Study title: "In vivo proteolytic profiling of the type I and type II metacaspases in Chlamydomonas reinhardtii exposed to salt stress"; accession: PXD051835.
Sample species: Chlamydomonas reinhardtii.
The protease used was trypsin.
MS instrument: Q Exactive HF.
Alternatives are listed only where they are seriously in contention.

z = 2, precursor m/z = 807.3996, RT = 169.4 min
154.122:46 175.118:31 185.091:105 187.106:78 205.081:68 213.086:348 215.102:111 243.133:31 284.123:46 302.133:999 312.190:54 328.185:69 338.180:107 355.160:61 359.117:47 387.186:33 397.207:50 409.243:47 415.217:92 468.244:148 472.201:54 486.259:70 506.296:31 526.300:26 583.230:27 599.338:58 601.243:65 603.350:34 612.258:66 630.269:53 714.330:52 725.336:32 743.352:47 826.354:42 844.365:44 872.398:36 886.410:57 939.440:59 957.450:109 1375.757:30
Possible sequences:
1) DVISAIDDGAIEIPDA 99%
Chemical formula: C69H112N16O28; Monoisotopic mass: 1612.7832 Da; Intensity explained: 72%; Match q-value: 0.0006; Neutral mass: 1612.785 Da
Peak labels: 205.081: y2, 302.133: y3, 215.102: b2, 328.185: b3, 415.217: b4, 486.259: b5, 599.338: b6, 886.410: b9, 957.450: b10, 284.123: y3-H2O, 397.207: b4-H2O, 468.244: b5-H2O, 939.440: b10-H2O, 187.106: a2, 185.091: int PD-CO, 213.086: int PD, 243.133: int IE, 359.117: int DDGA, 387.186: int SAID